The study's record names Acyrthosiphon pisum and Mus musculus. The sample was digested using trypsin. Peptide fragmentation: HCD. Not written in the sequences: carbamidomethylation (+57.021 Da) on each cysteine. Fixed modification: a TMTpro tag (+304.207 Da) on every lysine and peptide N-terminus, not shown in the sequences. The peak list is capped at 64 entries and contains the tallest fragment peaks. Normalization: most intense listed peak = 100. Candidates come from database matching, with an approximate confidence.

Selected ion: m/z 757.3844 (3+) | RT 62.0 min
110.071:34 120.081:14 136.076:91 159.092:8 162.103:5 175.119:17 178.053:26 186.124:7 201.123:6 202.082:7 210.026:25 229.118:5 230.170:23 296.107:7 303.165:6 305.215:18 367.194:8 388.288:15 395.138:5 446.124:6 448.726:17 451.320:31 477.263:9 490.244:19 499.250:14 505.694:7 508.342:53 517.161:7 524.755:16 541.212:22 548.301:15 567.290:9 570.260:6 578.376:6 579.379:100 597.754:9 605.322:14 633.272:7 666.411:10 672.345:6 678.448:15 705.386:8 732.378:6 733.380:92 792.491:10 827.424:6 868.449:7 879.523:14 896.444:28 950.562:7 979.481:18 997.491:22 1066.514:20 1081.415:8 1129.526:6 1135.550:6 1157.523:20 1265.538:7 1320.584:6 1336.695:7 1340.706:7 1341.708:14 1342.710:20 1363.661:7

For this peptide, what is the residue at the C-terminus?
Lysine, written K.

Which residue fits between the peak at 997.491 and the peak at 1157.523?
Peak-to-peak difference 160.032; matches cysteine (C) with carbamidomethylation, residue mass 160.031.

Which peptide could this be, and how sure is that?
* GDAGQYTCYASNVAGK, probability 0.99

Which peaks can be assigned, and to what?
136.076: Imm-Y; 202.082: internal SN; 305.215: tag ion; 395.138: internal CYA; 451.320: y1; 477.263: b2; 508.342: y2; 548.301: b3; 579.379: y3; 605.322: b4; 678.448: y4; 705.386: a5; 733.380: b5; 792.491: y5; 868.449: a6; 879.523: y6; 896.444: b6; 950.562: y7; 979.481: b7-H2O; 997.491: b7; 1129.526: a8; 1157.523: b8; 1320.584: b9

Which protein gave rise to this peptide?
Titin (Ttn, A2ASS6, Mus musculus), residues 8165 to 8180.

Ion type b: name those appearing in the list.
b2, b3, b4, b5, b6, b7, b8 and b9.

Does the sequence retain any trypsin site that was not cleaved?
The peptide contains none.